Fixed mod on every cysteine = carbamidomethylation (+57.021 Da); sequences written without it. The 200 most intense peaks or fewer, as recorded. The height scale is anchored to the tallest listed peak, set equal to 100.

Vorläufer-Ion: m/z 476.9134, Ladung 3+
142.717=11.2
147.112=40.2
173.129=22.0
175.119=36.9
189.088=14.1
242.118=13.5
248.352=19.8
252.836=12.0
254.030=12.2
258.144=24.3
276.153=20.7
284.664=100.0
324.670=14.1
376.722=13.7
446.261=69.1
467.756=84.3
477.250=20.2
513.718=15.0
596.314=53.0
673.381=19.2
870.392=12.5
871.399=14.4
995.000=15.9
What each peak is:
147.112 y1 +K
276.153 y2 +E
446.261 y4 +GL
673.381 y6 +NI
242.118 b5++
596.314 b6 +I
870.392 b8 +CN
258.144 y2-H2O
Putative peptide: DGRGPICNIGLEK (0.99)
Mods: only the fixed ones
Molecular formula: C59H101N19O20S
Intensity explained: 38%
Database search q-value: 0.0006
Taxon: Caenorhabditis elegans
Precursor neutral mass: 1427.718 Da

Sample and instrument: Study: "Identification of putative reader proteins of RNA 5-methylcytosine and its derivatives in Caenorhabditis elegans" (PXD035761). The sample was obtained from Caenorhabditis elegans. The sample: material: whole worm lysate, RNA bait pulldown; time: gravid adult; medium: NGM plates with E. coli HB101. The digestion used trypsin. Tandem mass spectra were obtained on Q Exactive. The software merged each recognised isotope cluster into one peak at charge 1.